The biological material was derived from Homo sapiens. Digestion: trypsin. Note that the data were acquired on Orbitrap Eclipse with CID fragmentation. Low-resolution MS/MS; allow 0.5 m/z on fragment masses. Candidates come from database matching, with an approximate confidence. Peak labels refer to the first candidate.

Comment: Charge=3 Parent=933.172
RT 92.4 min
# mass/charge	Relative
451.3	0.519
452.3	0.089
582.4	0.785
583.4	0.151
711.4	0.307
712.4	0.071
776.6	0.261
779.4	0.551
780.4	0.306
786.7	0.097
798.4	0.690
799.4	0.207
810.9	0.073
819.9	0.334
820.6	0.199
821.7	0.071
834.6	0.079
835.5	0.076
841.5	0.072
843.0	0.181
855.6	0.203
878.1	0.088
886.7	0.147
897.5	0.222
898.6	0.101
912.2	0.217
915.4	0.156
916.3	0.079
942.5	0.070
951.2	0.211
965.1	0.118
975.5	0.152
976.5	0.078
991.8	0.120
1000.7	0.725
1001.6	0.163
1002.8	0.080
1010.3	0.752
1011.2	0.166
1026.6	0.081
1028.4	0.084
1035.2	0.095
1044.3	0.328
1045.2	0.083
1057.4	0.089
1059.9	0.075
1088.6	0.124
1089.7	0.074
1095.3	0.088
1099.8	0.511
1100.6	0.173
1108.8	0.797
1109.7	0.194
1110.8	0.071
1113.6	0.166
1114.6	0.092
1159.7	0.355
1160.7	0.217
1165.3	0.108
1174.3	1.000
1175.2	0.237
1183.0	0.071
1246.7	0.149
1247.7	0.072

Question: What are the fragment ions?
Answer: 451.3 is y1, 582.4 is y2, 711.4 is y3, 798.4 is y4, 897.5 is y5, 1026.6 is y6, 1113.6 is y7, 776.6 is y11(2+), 819.9 is y12(2+), 855.6 is y13(2+), 912.2 is y14(2+), 1010.3 is y16(2+), 1059.9 is y17(2+), 779.4 is b7, 975.5 is b9, 1088.6 is b10, 1159.7 is b11, 1246.7 is b12, 786.7 is b15(2+), 843.0 is b16(2+), 886.7 is b17(2+), 951.2 is b18(2+), 1000.7 is b19(2+), 1044.3 is b20(2+), 1108.8 is b21(2+), 1174.3 is b22(2+), 810.9 is y12-18(2+), 1035.2 is b20-18(2+), 1099.8 is b21-18(2+), 1165.3 is b22-18(2+), 452.3 is y1 13C, 583.4 is y2 13C, 712.4 is y3 13C, 780.4 is b7 13C, 799.4 is y4 13C, 898.6 is y5 13C, 976.5 is b9 13C, 1089.7 is b10 13C, 1114.6 is y7 13C, 1160.7 is b11 13C, 1247.7 is b12 13C

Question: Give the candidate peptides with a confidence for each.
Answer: SHLVNEVPVLASPDLLSEVSEMK[TMTpro]
Reliability: very strong, 99%

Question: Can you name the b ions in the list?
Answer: b7, b9, b10, b11, b12, b15, b16, b17, b18, b19, b20, b21 and b22.

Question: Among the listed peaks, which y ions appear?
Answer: y1, y2, y3, y4, y5, y6, y7, y11, y12, y13, y14, y16 and y17.

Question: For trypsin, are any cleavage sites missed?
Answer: None present.

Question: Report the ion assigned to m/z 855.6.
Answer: m/z 855.6, ion y13(2+), the last 13 residues (ASPDLLSEVSEMK), charge 2+.